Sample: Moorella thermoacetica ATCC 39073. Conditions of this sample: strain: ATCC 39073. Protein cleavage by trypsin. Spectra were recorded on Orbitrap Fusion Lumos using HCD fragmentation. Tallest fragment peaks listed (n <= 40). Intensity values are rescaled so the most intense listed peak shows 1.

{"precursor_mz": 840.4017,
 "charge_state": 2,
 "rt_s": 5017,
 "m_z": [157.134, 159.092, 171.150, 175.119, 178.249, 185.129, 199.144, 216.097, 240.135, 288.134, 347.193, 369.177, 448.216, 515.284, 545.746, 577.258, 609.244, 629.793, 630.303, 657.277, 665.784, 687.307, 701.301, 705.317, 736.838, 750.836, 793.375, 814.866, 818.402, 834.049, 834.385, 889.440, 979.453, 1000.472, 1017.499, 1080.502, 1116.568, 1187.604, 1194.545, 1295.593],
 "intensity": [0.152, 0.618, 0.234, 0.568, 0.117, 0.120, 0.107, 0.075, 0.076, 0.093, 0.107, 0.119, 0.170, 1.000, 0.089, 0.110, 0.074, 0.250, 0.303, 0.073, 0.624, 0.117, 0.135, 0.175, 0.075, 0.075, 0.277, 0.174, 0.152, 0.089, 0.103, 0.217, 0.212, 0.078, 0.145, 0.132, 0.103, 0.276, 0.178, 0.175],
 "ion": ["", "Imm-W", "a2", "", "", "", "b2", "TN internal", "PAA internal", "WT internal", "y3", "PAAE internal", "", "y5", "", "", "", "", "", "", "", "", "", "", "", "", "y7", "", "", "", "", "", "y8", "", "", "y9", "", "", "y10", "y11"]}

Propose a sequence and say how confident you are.
VVWTNTWYDPAAEK [0.90]

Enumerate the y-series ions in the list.
y3, y5, y7, y8, y9, y10 and y11.